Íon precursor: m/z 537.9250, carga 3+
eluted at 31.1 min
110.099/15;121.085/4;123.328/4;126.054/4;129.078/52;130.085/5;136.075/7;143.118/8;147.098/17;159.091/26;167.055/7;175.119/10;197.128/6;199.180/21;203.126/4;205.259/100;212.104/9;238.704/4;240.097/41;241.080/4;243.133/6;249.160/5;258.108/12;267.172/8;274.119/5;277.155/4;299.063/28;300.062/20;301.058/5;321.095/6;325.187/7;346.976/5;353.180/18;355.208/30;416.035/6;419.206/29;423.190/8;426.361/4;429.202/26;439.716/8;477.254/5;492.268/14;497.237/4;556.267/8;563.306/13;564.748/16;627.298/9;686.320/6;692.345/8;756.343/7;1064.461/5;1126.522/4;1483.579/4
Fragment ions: 175.119 [y(1)], 419.206 [y(3)], 556.267 [y(4)], 627.298 [y(5)], 756.343 [y(6)], 564.748 [y(9)++], 258.108 [b(2)], 355.208 [y(3)-CH4SO], 492.268 [y(4)-CH4SO], 563.306 [y(5)-CH4SO], 692.345 [y(6)-CH4SO], 240.097 [b(2)-H2O], 241.080 [b(2)-NH3], 353.180 [b(3)-H2O], 159.091 [W immonium]
Proposed peptide: EQILADWEAHPM[+15.9949]R, 99%
Formula: C70H106N20O22S
Theoretical neutral mass: 1610.7511 Da
Intensity explained: 36%
Backbone bonds with an ion: 7 of 12
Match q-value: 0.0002
Taxon: Pyrococcus furiosus
Precursor neutral mass: 1610.753 Da
Stretches of unproven order: E1-Q2, A5-W7, P11-M12

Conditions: The biological material was derived from Pyrococcus furiosus. Recorded for this sample: material: His-tag affinity eluate from cell lysate; genotype: His-tagged rpoD (RNA polymerase subunit D); treatment: pulldown bait: His-tagged RNA polymerase; time: 12 hours growth; medium: half-strength SME with yeast extract, peptone, pyruvate; setting: 95 °C, anaerobic. Enzyme used for proteolysis: trypsin. The instrument in this experiment was Q Exactive HF.